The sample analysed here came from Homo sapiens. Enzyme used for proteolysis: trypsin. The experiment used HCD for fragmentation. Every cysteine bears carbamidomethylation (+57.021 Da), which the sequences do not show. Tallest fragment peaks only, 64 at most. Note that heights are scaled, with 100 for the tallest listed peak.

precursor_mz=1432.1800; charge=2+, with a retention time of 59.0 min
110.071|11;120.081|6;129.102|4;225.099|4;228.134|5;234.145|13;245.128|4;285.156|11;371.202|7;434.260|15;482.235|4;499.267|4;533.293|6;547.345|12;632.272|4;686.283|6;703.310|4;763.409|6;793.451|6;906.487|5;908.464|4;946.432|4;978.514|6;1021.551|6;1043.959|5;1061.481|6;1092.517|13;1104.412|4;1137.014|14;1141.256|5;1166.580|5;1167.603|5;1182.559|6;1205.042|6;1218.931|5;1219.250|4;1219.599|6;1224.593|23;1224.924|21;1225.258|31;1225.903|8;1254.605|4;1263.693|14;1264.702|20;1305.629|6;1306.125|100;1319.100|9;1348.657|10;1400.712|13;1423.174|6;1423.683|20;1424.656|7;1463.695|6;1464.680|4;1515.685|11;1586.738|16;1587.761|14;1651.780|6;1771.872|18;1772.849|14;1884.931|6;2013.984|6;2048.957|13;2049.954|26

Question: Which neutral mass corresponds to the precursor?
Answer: Computed: 2862.345 Da. Method: (m/z − 1.00728) × 2.

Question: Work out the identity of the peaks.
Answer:
| m/z | ion |
|---|---|
| 234.145 | y2 +SK |
| 434.260 | y4 +SL |
| 547.345 | y5 +L |
| 763.409 | y7 +TD |
| 978.514 | y9 +SQ |
| 1166.580 | y11 +GM |
| 1515.685 | y14 +DFS |
| 1586.738 | y15 +A |
| 1771.872 | y17 +GK |
| 1884.931 | y18 +L |
| 2013.984 | y19 +E |
| 1224.593 | y23^2 |
| 228.134 | b2 +NL |
| 285.156 | b3 +G |
| 632.272 | b6 +MTD |
| 703.310 | b7 +A |
| 1092.517 | b10 +FEL |
| 1348.657 | b13 +GKA |
| 1463.695 | b14 +D |
| 129.102 | y1-18 |
| 686.283 | b7-17 |
| 1423.174 | precursor-18^2 |
| 1423.683 | precursor-17^2 |
| 120.081 | immonium F |

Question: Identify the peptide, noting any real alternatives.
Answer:
  NLGMTDAFELGKADFSGMSQTDLSLSK [99%]

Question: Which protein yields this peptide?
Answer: Serpin B6 (SERPINB6, P35237), residues 288 to 314.

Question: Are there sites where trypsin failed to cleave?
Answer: 1 missed: after K12.

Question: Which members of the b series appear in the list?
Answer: b2, b3, b6, b7, b10, b13 and b14.

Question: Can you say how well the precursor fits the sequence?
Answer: With a calculated m/z of 1432.1781, the error comes to +1.4 ppm.